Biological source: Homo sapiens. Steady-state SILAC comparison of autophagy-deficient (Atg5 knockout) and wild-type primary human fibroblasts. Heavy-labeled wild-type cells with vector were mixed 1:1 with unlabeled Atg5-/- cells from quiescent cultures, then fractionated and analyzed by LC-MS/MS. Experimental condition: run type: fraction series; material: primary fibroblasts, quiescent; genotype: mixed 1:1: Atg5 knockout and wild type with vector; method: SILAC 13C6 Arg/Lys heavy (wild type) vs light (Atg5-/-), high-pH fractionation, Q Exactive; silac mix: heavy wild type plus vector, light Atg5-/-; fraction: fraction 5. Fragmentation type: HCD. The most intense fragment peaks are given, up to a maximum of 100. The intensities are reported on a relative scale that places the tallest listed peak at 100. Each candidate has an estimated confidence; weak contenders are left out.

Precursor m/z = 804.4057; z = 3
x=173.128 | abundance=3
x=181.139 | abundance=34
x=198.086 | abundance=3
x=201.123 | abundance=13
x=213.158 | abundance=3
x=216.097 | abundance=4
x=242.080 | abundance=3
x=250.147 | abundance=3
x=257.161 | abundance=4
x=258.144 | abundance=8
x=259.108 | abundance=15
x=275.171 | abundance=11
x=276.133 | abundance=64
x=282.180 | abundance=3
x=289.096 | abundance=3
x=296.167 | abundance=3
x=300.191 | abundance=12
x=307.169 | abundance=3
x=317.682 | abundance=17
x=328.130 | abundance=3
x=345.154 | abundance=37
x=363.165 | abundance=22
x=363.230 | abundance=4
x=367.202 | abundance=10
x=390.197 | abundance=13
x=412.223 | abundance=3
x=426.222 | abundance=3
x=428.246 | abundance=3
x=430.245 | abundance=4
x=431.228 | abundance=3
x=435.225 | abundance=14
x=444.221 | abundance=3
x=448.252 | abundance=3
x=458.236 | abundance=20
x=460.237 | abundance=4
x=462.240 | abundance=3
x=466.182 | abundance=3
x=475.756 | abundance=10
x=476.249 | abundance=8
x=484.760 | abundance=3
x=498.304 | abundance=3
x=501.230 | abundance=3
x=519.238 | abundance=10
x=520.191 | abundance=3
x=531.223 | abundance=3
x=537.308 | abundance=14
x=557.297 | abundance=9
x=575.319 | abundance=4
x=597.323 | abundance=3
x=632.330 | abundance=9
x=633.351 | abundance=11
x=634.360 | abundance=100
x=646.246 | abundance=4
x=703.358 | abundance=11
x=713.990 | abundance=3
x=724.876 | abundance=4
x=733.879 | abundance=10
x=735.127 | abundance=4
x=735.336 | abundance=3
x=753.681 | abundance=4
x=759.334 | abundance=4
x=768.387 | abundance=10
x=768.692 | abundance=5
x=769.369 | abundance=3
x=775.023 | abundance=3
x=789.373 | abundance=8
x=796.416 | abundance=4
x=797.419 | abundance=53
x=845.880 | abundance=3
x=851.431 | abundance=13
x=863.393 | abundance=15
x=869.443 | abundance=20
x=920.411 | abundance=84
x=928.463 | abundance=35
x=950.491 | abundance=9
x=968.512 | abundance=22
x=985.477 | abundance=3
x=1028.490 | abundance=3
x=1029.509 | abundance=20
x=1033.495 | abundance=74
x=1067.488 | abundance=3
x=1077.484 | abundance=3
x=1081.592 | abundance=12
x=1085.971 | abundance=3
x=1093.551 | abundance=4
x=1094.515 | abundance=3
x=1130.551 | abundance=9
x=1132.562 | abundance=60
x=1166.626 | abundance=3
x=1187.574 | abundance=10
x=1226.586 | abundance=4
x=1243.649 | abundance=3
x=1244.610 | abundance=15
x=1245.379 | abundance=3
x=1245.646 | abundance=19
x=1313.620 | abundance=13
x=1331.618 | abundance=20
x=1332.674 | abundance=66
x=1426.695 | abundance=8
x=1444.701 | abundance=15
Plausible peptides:
  (ac)-HGPVDQKFQSIVIGC(cam)ALEDQK, 98%
Mods: acetylation on the N-terminus and carbamidomethylation on C15
Chemical formula: C105H167N29O34S
Calculated monoisotopic mass: 2410.1951 Da
Precursor error: +0.1 ppm
Intensity explained: 37%
Bond coverage: 10 of 20
From protein: BAG family molecular chaperone regulator 2 (BAG2, O95816)
Location: 148-168
Observed mass: 2410.195 Da
Fragment annotation: 257.161: y2-H2O, 258.144: y2-NH3, 275.171: y2, 282.180: int. SIV-H2O, 289.096: int. GC(cam)A, 300.191: int. SIV, 345.154: int. FQS-H2O, 363.165: int. FQS, 390.197: y3, 428.246: int. QSIV, 476.249: int. FQSI, 501.230: y4-H2O, 519.238: y4, 703.358: y6, 863.393: y7, 920.411: y8, 1033.495: y9, 1132.562: y10, 1245.646: y11, 1332.674: y12